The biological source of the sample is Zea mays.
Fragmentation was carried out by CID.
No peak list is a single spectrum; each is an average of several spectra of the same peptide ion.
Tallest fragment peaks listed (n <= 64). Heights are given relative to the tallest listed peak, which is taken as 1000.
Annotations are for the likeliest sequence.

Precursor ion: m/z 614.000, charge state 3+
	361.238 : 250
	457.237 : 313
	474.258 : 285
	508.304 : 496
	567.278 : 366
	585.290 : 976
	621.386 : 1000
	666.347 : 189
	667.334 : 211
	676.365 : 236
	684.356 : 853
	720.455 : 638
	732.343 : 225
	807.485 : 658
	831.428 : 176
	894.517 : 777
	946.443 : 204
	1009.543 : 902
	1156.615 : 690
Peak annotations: 361.238 is y3; 508.304 is y4; 621.386 is y5; 720.455 is y6; 807.485 is y7; 894.517 is y8; 1009.543 is y9; 1156.615 is y10; 457.237 is b5; 585.290 is b6; 684.356 is b7; 831.428 is b8; 946.443 is b9; 567.278 is b6-H2O; 666.347 is b7-H2O; 667.334 is b7-NH3
Putative IDs:
1) VTAGQQVFDSSVLFTIK, probability 99%
Elemental formula: C84H134N20O26 | Theoretical neutral mass: 1838.9778 Da | Explained intensity: 92% | Order not fixed by the main ion series: V1-Q5, T15-K17